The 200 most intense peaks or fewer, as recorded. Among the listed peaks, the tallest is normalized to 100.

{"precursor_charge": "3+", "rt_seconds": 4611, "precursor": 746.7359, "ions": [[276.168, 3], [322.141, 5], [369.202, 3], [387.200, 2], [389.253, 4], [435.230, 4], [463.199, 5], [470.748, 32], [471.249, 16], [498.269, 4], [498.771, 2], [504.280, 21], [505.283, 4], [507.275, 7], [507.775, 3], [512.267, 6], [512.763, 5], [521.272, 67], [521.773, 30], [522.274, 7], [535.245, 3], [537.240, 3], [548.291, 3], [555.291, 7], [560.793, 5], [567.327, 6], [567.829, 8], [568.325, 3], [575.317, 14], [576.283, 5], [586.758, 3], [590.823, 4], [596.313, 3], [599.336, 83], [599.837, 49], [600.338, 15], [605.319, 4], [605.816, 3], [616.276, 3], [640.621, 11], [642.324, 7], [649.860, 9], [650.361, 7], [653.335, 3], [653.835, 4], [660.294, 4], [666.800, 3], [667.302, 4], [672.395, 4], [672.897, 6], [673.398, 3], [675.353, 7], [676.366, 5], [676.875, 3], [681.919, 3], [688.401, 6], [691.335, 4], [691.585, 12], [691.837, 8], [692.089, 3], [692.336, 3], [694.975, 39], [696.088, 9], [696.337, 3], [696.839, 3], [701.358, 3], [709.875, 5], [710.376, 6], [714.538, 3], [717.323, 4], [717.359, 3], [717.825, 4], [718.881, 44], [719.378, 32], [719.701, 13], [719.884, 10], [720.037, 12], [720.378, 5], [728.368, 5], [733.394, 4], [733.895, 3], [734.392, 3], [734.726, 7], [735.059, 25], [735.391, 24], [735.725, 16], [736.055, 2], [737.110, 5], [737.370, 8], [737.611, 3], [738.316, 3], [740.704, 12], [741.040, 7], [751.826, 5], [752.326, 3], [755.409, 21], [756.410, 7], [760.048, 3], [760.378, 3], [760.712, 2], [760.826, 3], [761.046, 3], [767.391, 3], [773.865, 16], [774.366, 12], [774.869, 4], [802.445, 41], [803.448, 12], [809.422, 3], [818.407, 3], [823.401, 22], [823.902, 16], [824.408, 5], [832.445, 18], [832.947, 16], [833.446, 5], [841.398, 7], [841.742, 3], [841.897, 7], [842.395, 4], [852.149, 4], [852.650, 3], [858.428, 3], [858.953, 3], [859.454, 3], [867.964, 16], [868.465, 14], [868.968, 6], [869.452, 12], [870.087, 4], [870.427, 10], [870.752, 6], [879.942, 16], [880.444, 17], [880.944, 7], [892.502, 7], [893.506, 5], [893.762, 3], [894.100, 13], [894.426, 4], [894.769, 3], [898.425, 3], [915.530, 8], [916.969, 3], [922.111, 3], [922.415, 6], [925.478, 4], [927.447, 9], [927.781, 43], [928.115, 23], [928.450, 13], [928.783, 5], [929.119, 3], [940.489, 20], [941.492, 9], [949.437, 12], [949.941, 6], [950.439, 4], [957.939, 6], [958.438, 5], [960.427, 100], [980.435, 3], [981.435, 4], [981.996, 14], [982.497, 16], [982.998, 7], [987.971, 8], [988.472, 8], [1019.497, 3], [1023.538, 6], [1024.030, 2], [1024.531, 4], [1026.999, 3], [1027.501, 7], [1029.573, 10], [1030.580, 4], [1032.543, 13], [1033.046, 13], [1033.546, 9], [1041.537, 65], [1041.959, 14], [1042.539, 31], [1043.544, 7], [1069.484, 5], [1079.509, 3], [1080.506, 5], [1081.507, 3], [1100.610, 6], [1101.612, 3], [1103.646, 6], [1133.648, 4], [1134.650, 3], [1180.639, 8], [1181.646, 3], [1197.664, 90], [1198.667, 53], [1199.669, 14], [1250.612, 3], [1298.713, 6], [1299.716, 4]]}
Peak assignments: 276.168 y2 +TR, 389.253 y3 +L, 504.280 y4 +D, 575.317 y5 +A, 688.401 y6 +L, 802.445 y7 +N, 915.530 y8 +I, 1029.573 y9 +N, 1100.610 y10 +A, 1197.664 y11 +P, 599.336 y11++, 1298.713 y12 +T, 649.860 y12++, 387.200 b3 +(+27.99)-TRT, 555.291 b5 +PA, 642.324 b6 +S, 755.409 b7 +I, 869.452 b8 +N, 435.230 b8++, 940.489 b9 +A, 470.748 b9++, 1041.537 b10 +T, 521.272 b10++, 605.319 b12++ +PA, 718.881 b14++ +NI, 832.445 b16++ +NL, 867.964 b17++ +A, 925.478 b18++ +D, 1032.543 b20++ +LT, 1180.639 y11-NH3, 590.823 y11-NH3++, 733.394 y14-H2O++, 369.202 b7-H2O++, 512.267 b10-H2O++, 560.793 b11-H2O++, 596.313 b12-H2O++, 653.335 b13-H2O++, 709.875 b14-H2O++, 767.391 b15-NH3++, 858.953 b17-H2O++, 916.969 b18-NH3++, 471.249 b9++ isotope, 505.283 y4 isotope, 521.773 b10++ isotope, 522.274 b10++ 2nd isotope, 599.837 y11++ isotope, 600.338 y11++ 2nd isotope, 605.816 b12++ isotope, 650.361 y12++ isotope, 653.835 b13-H2O++ isotope, 710.376 b14-H2O++ isotope, 719.378 b14++ isotope, 719.884 b14++ 2nd isotope, 733.895 y14-H2O++ isotope, 734.392 y14-H2O++ 2nd isotope, 756.410 b7 isotope, 803.448 y7 isotope, 832.947 b16++ isotope, 833.446 b16++ 2nd isotope, 859.454 b17-H2O++ isotope, 868.465 b17++ isotope, 868.968 b17++ 2nd isotope, 941.492 b9 isotope, 1030.580 y9 isotope, 1033.046 b20++ isotope, 1033.546 b20++ 2nd isotope, 1042.539 b10 isotope, 1043.544 b10 2nd isotope, 1101.612 y10 isotope, 1181.646 y11-NH3 isotope, 1198.667 y11 isotope, 1199.669 y11 2nd isotope, 1299.716 y12 isotope
Interpretation: (+27.99)-TRTPASINATPANINLADLTR (outside chance, 20%); TRT(+27.99)PASINATPANINLADLTR (outside chance, 20%); T(+27.99)RTPASINATPANINLADLTR (outside chance, 20%)
Same sequence; the site is what is uncertain.

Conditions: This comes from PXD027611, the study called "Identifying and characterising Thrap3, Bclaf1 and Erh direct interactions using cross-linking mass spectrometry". Species sampled: Mus musculus. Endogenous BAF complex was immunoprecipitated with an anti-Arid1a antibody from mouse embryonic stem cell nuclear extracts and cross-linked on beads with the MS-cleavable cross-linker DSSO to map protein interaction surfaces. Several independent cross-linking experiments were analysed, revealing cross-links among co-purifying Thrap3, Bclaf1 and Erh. Sample details: strain: mouse embryonic stem cells; material: nuclear extract; treatment: DSSO cross-linking; extract: anti-ARID1A immunoprecipitation, high-pH reversed-phase fractionated. The peptides come from proteins digested with trypsin. The instrument in this experiment was Orbitrap Fusion Lumos; ions were fragmented by CID.